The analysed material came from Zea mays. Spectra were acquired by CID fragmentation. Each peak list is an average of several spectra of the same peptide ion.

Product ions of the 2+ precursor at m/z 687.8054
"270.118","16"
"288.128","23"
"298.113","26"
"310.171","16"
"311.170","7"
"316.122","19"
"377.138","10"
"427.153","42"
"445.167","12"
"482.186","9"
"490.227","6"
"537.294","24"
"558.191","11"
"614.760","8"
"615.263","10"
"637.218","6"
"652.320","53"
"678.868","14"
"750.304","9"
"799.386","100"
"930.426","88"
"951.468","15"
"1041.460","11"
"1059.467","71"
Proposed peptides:
1. EWEMFDNIYK 99%
PTMs: none | Formula: C64H87N13O19S | Monoisotopic mass: 1373.5962 Da | Intensity explained: 89% | Source protein: Zeta-carotene desaturase, chloroplastic/chromoplastic (ZDS1, Q9ZTP4) | Residues: 360-369
Ions assigned: {"y6": 799.386, "y7": 930.426, "y8": 1059.467, "y5": 652.320, "b3-H2O": 427.153, "b2-H2O": 298.113, "y4": 537.294, "a2": 288.128, "b2": 316.122, "y2": 310.171, "b3": 445.167, "b4-H2O": 558.191, "y8-H2O": 1041.460, "int(FDN)": 377.138, "y9-NH3^2+ isotope": 615.263, "y9-NH3^2+": 614.760, "y2 isotope": 311.170, "int(FDNI)": 490.227}